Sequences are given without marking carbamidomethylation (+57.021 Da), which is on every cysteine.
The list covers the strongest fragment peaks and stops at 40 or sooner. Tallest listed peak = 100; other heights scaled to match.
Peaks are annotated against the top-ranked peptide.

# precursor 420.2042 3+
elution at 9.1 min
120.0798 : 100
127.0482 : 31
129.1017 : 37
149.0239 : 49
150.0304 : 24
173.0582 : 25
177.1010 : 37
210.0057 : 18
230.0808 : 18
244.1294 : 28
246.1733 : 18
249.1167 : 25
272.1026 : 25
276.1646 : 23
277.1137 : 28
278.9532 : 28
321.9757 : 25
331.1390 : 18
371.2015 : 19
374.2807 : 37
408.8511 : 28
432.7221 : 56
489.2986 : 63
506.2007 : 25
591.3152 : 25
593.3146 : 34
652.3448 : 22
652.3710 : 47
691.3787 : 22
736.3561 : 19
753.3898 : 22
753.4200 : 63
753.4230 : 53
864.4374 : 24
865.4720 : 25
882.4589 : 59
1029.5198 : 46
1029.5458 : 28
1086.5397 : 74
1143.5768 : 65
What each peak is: 374.2807 (y3), 489.2986 (y4), 652.3710 (y5), 753.4200 (y6), 882.4589 (y7), 1029.5198 (y8), 1086.5397 (y9), 1143.5768 (y10), 173.0582 (b2), 230.0808 (b3), 506.2007 (b5), 129.1017 (y1-H2O), 864.4374 (y7-H2O), 432.7221 (y7-H2O 2+), 244.1294 (internal-DK), 120.0798 (immonium F)
Interpretation: DGGFETYDKVK (confidence 99%)
Molecular formula: C56H83N13O20
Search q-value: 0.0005
From protein: Iron uptake system component EfeM (efeM, Q4ZR20)
Residues: 247-257
Taxon: Pseudomonas syringae
Order not fixed by the main ion series: K9-K11

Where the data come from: The sample originates from Pseudomonas syringae. Secretome of Pseudomonas syringae pv. actinidiae biovar 3 was compared after 24 h in hrp-inducing minimal medium with or without kiwifruit or tomato leaf extract. The study asks how plant signals and temperature affect type III secretion and protein secretion. Sample details: material: culture supernatant (secretome); medium: hrp-inducing minimal medium (HIM). Enzymatic digestion was performed using trypsin. The experiment used TripleTOF 5600 as its mass spectrometer.